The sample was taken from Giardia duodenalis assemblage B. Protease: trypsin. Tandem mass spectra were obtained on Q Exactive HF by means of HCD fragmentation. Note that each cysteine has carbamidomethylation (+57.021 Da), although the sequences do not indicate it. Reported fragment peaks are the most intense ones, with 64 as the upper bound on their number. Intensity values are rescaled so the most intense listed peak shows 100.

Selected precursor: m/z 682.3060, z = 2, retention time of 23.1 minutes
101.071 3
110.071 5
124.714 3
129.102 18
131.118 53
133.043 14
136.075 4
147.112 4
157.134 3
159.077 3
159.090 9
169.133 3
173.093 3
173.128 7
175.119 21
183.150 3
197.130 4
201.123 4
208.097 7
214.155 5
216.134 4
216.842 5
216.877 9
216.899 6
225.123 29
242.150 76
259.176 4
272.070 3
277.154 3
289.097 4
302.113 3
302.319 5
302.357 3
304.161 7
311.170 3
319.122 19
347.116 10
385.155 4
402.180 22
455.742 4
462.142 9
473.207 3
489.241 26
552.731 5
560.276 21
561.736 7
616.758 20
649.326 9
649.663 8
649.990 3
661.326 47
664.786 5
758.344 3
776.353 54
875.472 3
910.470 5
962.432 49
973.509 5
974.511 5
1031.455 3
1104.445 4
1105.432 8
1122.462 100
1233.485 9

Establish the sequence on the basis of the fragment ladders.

Neutral mass 1362.597 Da (precursor m/z 682.3060, 2+).

The y series goes from the C-terminus, and its starting value is water plus a proton (19.018):
y1 175.119: +156.101 = R
y2 304.161: +129.042 = E
y4 489.241: +185.080 = a mass that would fit A + N, or G + Q
y5 560.276: +71.035 = A
y6 661.326: +101.050 = T
y7 776.353: +115.027 = D
y8 962.432: +186.079 = W
y9 1122.462: +160.030 = C(+57.02)
MH+ - last y ion: 241.14 = a mass that would fit L/I + Q

In the b series, reading runs from the N-terminus and begins at a proton (1.007):
b2 242.150: +241.143 = a mass that would fit L/I + Q
b3 402.180: +160.030 = C(+57.02)

So far the sequence reads <241.143>CWDTA<185.080>ER, with masses in place of the unread parts.

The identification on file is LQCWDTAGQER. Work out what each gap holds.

- LQ: calculated 241.143, observed 241.143
- GQ: calculated 185.080, observed 185.080
The whole peptide comes to 1362.599 Da, against 1362.597 measured.

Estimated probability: 99%
Fragment assignments: 175.12 = y1 +R, 304.16 = y2 +E, 489.24 = y4 +GQ, 560.28 = y5 +A, 661.33 = y6 +T, 776.35 = y7 +D, 962.43 = y8 +W, 1122.46 = y9 +C, 561.74 = y9++, 242.15 = b2 +LQ, 402.18 = b3 +C, 758.34 = y7-H2O, 473.21 = y8-NH3++, 1104.45 = y9-H2O, 1105.43 = y9-NH3, 552.73 = y9-H2O++, 1233.49 = y10-NH3, 616.76 = y10-H2O++, 225.12 = b2-NH3, 385.16 = b3-NH3, 214.16 = a2, 173.09 = int TA, 289.10 = int QC, 302.11 = int WD, 319.12 = int CW-CO, 347.12 = int CW, 462.14 = int CWD, 101.07 = immonium Q, 133.04 = immonium C(cam), 159.09 = immonium W